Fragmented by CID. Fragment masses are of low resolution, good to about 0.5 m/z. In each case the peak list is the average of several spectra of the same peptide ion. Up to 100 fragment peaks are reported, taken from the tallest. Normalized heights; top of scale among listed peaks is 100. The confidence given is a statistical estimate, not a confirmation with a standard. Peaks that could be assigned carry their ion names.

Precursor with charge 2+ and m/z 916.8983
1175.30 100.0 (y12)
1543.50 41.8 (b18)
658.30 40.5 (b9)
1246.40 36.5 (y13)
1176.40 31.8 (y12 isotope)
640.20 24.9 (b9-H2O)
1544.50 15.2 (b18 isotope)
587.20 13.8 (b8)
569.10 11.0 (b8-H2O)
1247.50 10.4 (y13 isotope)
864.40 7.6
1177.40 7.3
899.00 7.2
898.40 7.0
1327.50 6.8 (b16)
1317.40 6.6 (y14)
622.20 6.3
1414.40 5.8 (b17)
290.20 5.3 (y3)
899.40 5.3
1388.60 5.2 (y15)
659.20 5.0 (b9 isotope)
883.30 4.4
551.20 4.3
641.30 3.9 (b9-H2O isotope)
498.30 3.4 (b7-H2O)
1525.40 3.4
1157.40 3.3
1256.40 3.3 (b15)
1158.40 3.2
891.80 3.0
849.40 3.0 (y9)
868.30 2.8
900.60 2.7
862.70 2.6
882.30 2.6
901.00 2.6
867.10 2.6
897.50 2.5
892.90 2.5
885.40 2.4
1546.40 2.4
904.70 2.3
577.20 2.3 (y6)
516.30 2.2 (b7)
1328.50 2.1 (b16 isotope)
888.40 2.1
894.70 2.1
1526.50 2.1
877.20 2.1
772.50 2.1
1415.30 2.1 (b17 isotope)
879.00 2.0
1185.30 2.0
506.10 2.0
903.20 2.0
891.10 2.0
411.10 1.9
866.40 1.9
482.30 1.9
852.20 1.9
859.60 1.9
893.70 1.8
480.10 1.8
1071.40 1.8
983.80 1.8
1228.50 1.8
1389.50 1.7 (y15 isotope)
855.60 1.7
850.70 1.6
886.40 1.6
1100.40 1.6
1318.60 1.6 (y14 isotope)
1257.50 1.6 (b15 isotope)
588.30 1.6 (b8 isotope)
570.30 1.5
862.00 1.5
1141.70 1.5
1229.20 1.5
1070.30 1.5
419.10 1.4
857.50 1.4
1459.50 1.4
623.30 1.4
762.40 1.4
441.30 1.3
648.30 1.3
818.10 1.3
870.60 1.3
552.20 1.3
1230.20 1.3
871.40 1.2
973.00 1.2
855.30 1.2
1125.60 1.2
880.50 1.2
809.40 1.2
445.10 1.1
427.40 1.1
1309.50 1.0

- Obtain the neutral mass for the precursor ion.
  Subtract 1.00728 from the m/z and multiply the result by 2: 1831.782 Da.

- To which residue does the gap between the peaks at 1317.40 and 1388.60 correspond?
  That is a gap of 71.20, so it matches alanine (A) (residue mass 71.04).

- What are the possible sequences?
  GASASAAAAPDNSNAASEPSS (99%)

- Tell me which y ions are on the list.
  y3, y6, y9, y12, y13, y14 and y15.

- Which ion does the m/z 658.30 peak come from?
  For m/z 658.30, the assignment is b9: the first 9 residues (GASASAAAA), charge 1+.

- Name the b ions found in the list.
  b7, b8, b9, b15, b16, b17 and b18.

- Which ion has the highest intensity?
  The signal at m/z 1175.30 corresponds to y12, namely the last 12 residues (PDNSNAASEPSS), charge 1+.